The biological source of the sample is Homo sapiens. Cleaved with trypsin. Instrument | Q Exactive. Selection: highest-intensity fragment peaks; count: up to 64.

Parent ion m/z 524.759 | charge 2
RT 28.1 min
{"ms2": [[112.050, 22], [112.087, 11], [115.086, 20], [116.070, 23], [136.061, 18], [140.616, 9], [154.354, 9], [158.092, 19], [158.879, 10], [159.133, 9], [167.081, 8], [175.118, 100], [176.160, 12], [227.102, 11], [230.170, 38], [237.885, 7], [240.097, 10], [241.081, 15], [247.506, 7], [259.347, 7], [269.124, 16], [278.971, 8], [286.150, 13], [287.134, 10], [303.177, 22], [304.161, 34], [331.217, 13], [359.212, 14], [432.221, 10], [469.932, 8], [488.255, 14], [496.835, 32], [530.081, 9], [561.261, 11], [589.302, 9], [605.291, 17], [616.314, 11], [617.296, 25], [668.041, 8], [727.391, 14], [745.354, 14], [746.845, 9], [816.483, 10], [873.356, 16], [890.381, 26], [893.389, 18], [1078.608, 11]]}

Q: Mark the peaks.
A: [(175.118, "y1+"), (303.177, "y3+"), (432.221, "y4+"), (561.261, "y5+"), (359.212, "b1+"), (488.255, "b2+"), (617.296, "b3+"), (158.092, "y1-NH3+"), (286.150, "y3-NH3+"), (331.217, "a1+"), (589.302, "a3+"), (112.087, "imm(R-NH3)"), (230.170, "tag ion")]

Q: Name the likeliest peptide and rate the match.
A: {"[+229.1629]-EEEEGAR": 0.95}

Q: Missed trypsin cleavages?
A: It has none.